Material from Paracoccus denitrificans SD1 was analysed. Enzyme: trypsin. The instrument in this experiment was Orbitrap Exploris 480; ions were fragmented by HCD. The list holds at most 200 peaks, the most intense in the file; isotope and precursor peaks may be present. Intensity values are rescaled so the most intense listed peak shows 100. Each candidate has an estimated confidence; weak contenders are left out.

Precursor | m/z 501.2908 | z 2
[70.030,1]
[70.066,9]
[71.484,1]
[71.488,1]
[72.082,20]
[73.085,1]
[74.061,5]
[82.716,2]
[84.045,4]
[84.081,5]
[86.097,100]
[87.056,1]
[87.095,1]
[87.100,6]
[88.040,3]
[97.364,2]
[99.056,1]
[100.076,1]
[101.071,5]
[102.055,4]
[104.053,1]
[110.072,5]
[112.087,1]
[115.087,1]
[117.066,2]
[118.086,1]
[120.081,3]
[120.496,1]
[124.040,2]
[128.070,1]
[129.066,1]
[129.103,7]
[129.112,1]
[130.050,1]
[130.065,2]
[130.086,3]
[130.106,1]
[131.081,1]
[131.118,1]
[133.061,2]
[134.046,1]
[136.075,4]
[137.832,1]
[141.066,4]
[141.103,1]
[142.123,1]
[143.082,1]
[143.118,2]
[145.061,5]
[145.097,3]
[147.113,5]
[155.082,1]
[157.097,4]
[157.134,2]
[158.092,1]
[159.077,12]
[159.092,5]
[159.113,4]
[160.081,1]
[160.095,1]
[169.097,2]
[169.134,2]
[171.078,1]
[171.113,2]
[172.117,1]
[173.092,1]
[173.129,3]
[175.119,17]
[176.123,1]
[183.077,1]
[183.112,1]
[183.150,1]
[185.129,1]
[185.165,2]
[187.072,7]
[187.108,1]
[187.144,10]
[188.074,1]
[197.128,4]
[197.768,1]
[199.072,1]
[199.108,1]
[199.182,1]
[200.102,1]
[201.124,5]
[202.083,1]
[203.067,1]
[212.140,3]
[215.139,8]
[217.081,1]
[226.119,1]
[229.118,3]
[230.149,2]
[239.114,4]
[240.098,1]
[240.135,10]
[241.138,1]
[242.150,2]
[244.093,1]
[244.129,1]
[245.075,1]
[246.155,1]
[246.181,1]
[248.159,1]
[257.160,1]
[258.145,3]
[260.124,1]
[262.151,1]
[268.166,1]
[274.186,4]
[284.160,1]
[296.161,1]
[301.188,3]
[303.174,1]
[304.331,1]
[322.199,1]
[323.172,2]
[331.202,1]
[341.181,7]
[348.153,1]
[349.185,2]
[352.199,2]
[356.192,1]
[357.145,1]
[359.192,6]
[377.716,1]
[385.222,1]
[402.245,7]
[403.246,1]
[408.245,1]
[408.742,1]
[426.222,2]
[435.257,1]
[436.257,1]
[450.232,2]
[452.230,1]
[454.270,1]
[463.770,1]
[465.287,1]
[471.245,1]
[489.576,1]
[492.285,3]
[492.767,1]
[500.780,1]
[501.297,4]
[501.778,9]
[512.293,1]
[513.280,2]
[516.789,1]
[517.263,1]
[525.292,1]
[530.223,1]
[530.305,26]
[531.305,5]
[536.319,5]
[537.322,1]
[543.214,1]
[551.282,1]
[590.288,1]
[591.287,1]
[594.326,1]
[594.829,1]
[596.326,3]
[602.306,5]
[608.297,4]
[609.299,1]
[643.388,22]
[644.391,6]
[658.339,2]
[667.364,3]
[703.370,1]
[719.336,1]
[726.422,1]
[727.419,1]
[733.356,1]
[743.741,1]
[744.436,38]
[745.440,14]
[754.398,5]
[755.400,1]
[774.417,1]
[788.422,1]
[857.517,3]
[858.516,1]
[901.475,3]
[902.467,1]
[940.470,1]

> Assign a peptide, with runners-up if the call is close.
GSITLQQVR
Reliability: secure, 99%

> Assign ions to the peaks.
86.097 is L/I immonium, 744.436 is y6, 530.305 is y4, 643.388 is y5, 72.082 is V immonium, 175.119 is y1, 745.440 is y6 M+1, 187.144 is internal-IT-CO, 240.135 is b3-H2O, 215.139 is internal-IT, 402.245 is y3, 341.181 is b4-H2O, 359.192 is b4, 644.391 is y5 M+1, 87.100 is L/I immonium M+1, 101.071 is Q immonium, 74.061 is T immonium, 531.305 is y4 M+1, 201.124 is internal-SI, 145.061 is b2, 84.045 is Q-NH3 immonium, 274.186 is y2, 197.128 is internal-IT-H2O, 857.517 is y7, 173.129 is internal-SI-CO, 492.285 is p-H2O++, 258.145 is b3, 117.066 is a2, 230.149 is a3, 513.280 is y4-NH3, 242.150 is internal-LQ, 322.199 is y5++, 158.092 is y1-NH3, 257.160 is y2-NH3, 726.422 is y6-H2O, 241.138 is b3-H2O M+1, 129.112 is R immonium, 403.246 is y3 M+1, 112.087 is R-NH3 immonium, 385.222 is y3-NH3, 463.770 is y8-H2O++, 73.085 is V immonium M+1, 858.516 is y7 M+1, 454.270 is b5-H2O, 356.192 is internal-QQV, 512.293 is y4-H2O, 176.123 is y1 M+1, 183.112 is internal-SI-H2O
Another precursor seems to contribute: THILAIDQGTTSSR, 3+, precursor 500.60. Ions: 239.114 is b2, 262.151 is y2, 349.185 is y3, 352.199 is b3, 450.232 is y4, 536.319 is b5, 551.282 is y5, 608.297 is y6